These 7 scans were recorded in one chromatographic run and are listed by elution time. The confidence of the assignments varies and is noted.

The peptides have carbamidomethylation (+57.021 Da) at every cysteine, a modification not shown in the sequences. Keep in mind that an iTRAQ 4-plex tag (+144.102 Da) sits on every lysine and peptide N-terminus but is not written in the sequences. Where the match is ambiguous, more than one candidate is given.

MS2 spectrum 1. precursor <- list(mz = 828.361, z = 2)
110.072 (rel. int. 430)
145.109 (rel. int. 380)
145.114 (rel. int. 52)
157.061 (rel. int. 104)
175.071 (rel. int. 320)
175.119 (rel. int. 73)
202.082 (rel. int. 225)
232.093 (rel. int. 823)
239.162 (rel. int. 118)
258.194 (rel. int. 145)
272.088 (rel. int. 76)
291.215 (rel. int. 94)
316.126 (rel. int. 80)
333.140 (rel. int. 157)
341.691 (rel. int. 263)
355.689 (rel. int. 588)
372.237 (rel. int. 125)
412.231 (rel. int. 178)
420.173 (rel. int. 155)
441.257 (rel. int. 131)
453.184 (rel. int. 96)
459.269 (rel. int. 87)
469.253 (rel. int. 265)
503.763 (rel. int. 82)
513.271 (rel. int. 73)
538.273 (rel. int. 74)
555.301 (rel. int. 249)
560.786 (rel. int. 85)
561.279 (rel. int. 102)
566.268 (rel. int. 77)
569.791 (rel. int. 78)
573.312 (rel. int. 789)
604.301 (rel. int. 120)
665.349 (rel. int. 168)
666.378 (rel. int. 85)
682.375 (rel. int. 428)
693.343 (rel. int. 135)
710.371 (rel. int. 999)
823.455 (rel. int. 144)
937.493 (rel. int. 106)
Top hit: INSNHINS[+79.9663]NSTGSS (80%) / INSNHINSNS[+79.9663]TGSS (10%) / INSNHINSNSTGSS[+79.9663] (5%)
Too few site-determining ions to place the modification firmly.
Matched peaks under the best match:
110.072,Imm-H
145.109,intact tag
175.071,y2-H2O
202.082,int. NS
232.093,y3-H2O
258.194,b1
316.126,int. NSN
333.140,y4-H2O
372.237,b2
420.173,y5-H2O
441.257,b3-H2O
453.184,int. NSNH
459.269,b3
469.253,b7²⁺
503.763,b8-H3PO4²⁺
555.301,b4-H2O
560.786,b9-H3PO4²⁺
573.312,b4
604.301,b10-H3PO4²⁺
682.375,a5
693.343,b5-NH3
710.371,b5
823.455,b6
937.493,b7

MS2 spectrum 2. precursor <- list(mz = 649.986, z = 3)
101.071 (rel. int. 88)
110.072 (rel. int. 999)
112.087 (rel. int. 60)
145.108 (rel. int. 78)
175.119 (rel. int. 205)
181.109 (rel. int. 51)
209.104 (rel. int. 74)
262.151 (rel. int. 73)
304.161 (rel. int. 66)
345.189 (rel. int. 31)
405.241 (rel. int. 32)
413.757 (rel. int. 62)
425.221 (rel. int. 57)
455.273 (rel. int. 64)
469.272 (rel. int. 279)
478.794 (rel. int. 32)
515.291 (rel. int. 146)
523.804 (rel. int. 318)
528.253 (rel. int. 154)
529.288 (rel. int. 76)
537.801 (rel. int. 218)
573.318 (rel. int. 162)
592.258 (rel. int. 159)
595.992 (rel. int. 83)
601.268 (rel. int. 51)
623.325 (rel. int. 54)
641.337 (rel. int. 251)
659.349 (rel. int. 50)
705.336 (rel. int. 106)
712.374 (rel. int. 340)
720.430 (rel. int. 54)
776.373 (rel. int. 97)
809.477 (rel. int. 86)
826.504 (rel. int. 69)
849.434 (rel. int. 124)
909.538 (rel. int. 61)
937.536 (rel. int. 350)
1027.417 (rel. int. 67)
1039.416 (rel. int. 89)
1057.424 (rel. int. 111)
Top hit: FKSSAQHALNS[+79.9663]M[+15.9949]SR (85%) / FKSSAQHALNSM[+15.9949]S[+79.9663]R (10%)
Too few site-determining ions to place the modification firmly.
Matched peaks under the best match:
101.071,Imm-Q
110.072,Imm-H
112.087,Imm-R-NH3
145.108,intact tag
175.119,y1
181.109,int. HA-CO
209.104,int. HA
262.151,y2
345.189,y3-CH4SO
405.241,b5²⁺
469.272,b6²⁺
529.288,b7-NH3²⁺
537.801,b7²⁺
573.318,b8²⁺
705.336,y6-H3PO4
720.430,b4-H2O
776.373,y7-H3PO4
809.477,b5
909.538,a6
937.536,b6

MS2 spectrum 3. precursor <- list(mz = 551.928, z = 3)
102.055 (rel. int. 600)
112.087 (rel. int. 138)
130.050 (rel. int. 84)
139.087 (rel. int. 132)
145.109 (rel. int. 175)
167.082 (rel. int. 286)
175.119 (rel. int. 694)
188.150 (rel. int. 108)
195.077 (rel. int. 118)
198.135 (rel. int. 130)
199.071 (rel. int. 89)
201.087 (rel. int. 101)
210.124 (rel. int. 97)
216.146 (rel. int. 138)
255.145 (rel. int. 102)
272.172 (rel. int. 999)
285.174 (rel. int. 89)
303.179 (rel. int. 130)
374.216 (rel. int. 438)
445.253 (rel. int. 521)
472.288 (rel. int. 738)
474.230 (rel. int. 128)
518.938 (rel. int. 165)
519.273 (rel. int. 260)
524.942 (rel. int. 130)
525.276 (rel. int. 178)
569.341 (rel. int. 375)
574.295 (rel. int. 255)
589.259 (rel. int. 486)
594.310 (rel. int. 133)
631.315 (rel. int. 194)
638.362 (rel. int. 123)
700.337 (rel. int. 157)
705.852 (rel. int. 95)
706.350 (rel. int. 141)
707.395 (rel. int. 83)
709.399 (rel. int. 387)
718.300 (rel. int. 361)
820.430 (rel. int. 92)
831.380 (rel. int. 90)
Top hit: ASAAEGSEAS[+79.9663]PPSLR (99%)
Matched peaks:
102.055,Imm-E
112.087,Imm-R-NH3
145.109,intact tag
175.119,y1
188.150,a1
201.087,int. AE
216.146,b1
285.174,y5²⁺
303.179,b2
374.216,b3
445.253,b4
472.288,y4
569.341,y5
574.295,b5
631.315,b6
638.362,y6-H3PO4
700.337,b7-H2O
709.399,y7-H3PO4

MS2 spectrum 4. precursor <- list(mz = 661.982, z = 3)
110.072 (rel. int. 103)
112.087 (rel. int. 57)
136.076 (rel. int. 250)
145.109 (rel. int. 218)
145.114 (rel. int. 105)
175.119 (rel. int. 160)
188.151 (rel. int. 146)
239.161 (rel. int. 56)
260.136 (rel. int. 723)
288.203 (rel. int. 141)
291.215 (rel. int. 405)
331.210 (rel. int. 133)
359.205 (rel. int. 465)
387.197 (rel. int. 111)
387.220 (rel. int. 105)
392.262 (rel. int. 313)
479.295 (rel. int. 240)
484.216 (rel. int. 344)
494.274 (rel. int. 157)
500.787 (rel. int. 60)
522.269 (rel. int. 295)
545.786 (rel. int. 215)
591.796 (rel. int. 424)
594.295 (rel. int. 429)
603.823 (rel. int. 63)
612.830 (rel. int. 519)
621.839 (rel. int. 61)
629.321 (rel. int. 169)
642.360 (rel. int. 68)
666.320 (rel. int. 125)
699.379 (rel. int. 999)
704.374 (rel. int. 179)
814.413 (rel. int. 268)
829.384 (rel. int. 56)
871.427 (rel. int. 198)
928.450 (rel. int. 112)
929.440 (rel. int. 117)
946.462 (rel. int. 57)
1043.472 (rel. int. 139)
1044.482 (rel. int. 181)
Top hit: DVYLS[+79.9663]PRDDGYSTK (99%)
Matched peaks:
112.087,Imm-R-NH3
136.076,Imm-Y
145.109,intact tag
260.136,b1
291.215,y1
331.210,a2
359.205,b2
392.262,y2
479.295,y3
484.216,int. PRDD
494.274,a3
522.269,b3
591.796,y9²⁺
594.295,b9-H3PO4²⁺
629.321,precursor-H3PO4³⁺
642.360,y4
699.379,y5
704.374,b5-H3PO4
814.413,y6
929.440,y7

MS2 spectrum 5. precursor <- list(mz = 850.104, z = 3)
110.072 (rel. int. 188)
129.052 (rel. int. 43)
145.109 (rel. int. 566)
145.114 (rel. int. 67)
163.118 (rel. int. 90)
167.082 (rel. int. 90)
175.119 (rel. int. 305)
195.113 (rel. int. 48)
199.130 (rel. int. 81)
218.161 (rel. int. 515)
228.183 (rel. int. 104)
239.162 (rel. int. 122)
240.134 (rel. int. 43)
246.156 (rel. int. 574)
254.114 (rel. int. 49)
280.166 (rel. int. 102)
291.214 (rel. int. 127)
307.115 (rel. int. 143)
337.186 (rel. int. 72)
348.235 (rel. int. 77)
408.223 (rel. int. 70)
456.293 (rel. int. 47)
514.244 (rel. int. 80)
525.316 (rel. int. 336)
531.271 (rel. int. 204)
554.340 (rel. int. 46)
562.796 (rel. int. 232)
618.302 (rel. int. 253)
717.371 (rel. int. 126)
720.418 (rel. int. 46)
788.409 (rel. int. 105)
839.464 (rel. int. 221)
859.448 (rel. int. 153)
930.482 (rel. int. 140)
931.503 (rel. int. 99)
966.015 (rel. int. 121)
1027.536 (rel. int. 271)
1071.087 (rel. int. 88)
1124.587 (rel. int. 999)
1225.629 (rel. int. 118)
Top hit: TPLS[+79.9663]PSPM[+15.9949]KTPPAAAVSPMQR (80%) / TPLSPS[+79.9663]PM[+15.9949]KTPPAAAVSPMQR (20%)
Too few site-determining ions to place the modification firmly.
Matched peaks under the best match:
145.109,intact tag
175.119,y1
195.113,int. PP
218.161,a1
240.134,int. PAA
246.156,b1
337.186,int. PPAA
408.223,int. PPAAA
456.293,b3
514.244,y4-NH3
525.316,b4-H3PO4
531.271,y4
562.796,y11²⁺
618.302,y5
717.371,y6
788.409,y7
859.448,y8
930.482,y9
1027.536,y10
1124.587,y11
1225.629,y12

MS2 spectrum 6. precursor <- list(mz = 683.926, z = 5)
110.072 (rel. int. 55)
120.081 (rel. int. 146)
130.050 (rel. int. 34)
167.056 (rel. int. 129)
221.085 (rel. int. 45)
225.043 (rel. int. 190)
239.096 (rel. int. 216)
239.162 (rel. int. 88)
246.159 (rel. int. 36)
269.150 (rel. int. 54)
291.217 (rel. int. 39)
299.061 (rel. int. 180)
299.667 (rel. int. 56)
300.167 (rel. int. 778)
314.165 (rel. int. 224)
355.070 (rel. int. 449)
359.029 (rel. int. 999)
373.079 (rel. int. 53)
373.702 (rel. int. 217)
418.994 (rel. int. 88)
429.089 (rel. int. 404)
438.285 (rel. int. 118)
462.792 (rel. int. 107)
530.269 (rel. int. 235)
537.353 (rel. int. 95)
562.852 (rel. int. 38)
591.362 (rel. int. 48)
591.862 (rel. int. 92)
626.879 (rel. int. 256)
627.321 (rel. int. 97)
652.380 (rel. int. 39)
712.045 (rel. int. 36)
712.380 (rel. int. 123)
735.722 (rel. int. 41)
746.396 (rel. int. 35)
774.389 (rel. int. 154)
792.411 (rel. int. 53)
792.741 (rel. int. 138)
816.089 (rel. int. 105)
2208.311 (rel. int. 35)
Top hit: TGTGS[+79.9663]PFAGNS[+79.9663]PAREGEQDAGSLKDVFK (80%) / TGT[+79.9663]GSPFAGNS[+79.9663]PAREGEQDAGSLKDVFK (10%)
Too few site-determining ions to place the modification firmly.
Matched peaks under the best match:
120.081,Imm-F
246.159,b1
291.217,y1
438.285,y2
462.792,y5²⁺
530.269,b5-H3PO4
537.353,y3
562.852,y7²⁺
591.362,y8²⁺
626.879,y9²⁺
627.321,b6-H3PO4
652.380,y4
712.380,y17³⁺
774.389,b7-H3PO4

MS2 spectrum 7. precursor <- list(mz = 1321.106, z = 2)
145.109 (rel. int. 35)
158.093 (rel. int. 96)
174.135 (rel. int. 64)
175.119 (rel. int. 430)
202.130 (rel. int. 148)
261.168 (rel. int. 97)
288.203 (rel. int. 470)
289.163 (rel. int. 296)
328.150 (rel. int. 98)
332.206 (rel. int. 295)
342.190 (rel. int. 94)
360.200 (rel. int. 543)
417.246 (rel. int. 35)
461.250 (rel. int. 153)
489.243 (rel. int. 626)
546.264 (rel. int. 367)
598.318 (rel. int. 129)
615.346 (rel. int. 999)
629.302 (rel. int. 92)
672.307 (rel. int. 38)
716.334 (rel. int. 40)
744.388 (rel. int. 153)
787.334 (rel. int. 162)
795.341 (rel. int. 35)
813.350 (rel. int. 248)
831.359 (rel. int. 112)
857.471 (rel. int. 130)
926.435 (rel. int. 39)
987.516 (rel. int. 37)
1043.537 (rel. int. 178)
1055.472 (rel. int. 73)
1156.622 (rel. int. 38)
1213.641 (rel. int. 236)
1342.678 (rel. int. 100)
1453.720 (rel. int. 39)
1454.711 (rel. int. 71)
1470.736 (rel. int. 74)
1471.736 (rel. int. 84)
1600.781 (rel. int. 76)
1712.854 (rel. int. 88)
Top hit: GSAEGTS[+79.9663]DLEQEGLGEIEPTEIR (70%) / GSAEGT[+79.9663]SDLEQEGLGEIEPTEIR (30%)
Too few site-determining ions to place the modification firmly.
Matched peaks under the best match:
145.109,intact tag
158.093,y1-NH3
174.135,a1
175.119,y1
202.130,b1
261.168,a2
288.203,y2
289.163,b2
328.150,int. EPT
332.206,a3
342.190,b3-H2O
360.200,b3
417.246,y3
461.250,a4
489.243,b4
546.264,b5
598.318,y5-NH3
615.346,y5
629.302,b6-H2O
716.334,b7-H3PO4
744.388,y6
831.359,b8-H3PO4
857.471,y7
1043.537,y9
1156.622,y10
1213.641,y11
1342.678,y12
1453.720,y13-NH3
1470.736,y13
1471.736,y13 iso1

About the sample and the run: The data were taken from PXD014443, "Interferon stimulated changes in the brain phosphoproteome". The sample was taken from Mus musculus. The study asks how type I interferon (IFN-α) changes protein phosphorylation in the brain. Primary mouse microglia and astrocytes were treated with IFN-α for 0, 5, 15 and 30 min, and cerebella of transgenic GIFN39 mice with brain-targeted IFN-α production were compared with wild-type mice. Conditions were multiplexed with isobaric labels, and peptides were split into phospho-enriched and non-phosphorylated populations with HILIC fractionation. Conditions of this sample: material: primary astrocytes; extract: singly phosphorylated peptides; fraction: 2. Cleaved with trypsin. MS/MS acquired on Q Exactive.